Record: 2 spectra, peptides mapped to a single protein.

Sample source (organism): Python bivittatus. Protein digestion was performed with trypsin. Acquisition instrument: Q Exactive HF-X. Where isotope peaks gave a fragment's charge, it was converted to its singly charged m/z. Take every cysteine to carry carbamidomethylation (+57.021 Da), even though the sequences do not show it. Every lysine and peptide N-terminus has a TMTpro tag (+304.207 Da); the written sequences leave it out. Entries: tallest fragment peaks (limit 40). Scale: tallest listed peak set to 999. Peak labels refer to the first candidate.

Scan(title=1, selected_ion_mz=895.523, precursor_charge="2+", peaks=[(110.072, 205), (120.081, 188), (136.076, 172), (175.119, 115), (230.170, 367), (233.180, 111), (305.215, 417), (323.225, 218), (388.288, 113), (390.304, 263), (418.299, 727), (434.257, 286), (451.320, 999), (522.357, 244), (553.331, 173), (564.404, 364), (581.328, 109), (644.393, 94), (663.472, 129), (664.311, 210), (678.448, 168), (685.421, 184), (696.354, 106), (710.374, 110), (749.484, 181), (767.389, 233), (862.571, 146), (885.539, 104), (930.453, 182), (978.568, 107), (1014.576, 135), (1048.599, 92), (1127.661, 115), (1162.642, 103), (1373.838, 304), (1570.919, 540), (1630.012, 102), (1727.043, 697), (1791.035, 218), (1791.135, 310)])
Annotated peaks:
451.32,y1 +K
564.40,y2 +I
678.45,y3 +N
749.48,y4 +A
862.57,y5 +L
434.26,b1 +E
581.33,b2 +F
1048.60,b7-CH4SO
1162.64,b8-CH4SO
553.33,a2
120.08,imm F
305.22,whole tag
Leading candidate: EFM[Oxidation]TVLANIK, 99%

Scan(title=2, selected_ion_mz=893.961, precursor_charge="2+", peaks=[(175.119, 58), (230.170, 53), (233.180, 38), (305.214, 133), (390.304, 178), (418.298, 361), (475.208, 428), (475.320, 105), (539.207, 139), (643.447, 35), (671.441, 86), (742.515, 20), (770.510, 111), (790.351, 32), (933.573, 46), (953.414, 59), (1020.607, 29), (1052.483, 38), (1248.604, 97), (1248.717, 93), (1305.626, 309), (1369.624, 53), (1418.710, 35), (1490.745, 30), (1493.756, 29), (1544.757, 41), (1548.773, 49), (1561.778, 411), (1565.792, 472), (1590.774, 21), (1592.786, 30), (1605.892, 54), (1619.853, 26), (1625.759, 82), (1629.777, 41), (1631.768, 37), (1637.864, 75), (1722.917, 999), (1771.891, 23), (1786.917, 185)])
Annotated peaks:
175.12,y1 +R
539.21,y4 +GCM[Oxidation]
1369.62,y12
418.30,b1 +I
475.32,b2 +G
671.44,b4 +PV
770.51,b5 +V
933.57,b6 +Y
1020.61,b7 +S
1248.72,b9 +ID
475.21,y4-CH4SO
790.35,y7-CH4SO
953.41,y8-CH4SO
1052.48,y9-CH4SO
1248.60,y11-CH4SO
1305.63,y12-CH4SO
390.30,a1
643.45,a4
742.52,a5
1786.92,p
305.21,whole tag
Leading candidate: IGPVVYSIDGCM[Oxidation]R, 99%

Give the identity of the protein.
Laminin subunit alpha-2 (LAMA2, A0A9F5ICV6).